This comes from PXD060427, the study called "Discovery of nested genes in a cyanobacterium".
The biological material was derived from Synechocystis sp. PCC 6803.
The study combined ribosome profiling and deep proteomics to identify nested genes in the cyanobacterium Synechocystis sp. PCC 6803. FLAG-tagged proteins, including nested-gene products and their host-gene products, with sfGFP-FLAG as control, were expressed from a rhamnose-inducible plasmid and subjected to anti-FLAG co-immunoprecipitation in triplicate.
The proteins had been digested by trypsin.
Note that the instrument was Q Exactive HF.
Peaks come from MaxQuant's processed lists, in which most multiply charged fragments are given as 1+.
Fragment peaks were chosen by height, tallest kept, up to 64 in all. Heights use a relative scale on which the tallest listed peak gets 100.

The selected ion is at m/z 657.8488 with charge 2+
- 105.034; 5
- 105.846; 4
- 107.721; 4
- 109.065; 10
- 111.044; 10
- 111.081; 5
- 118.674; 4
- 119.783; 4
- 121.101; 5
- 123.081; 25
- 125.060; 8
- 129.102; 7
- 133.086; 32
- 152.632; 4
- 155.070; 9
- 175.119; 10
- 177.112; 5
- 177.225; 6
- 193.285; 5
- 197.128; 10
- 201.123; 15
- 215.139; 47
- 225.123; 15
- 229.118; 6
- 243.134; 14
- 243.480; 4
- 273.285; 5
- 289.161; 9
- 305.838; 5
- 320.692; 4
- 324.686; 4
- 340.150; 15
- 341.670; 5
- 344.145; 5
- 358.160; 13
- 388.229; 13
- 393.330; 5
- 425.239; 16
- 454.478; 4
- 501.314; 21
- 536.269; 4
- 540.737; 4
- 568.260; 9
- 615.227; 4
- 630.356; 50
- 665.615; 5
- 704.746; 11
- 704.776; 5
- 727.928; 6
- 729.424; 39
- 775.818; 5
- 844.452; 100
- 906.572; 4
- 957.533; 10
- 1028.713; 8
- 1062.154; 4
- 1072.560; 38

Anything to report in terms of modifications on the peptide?
Nope.

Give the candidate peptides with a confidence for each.
ELDIDVELVNR
Posterior probability: 99%

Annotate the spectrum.
175.119 -> y1 | 201.123 -> internal LD-CO | 215.139 -> a2 | 225.123 -> b2-H2O | 229.118 -> internal LD | 243.134 -> b2 | 289.161 -> y2 | 340.150 -> b3-H2O | 344.145 -> internal DID | 358.160 -> b3 | 388.229 -> y3 | 501.314 -> y4 | 568.260 -> b5-H2O | 630.356 -> y5 | 729.424 -> y6 | 844.452 -> y7 | 957.533 -> y8 | 1072.560 -> y9

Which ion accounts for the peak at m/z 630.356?
At m/z 630.356 the ion is y5, which denotes the last 5 residues (ELVNR), charge 1+.

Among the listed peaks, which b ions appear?
b2 and b3.

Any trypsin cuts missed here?
No, none.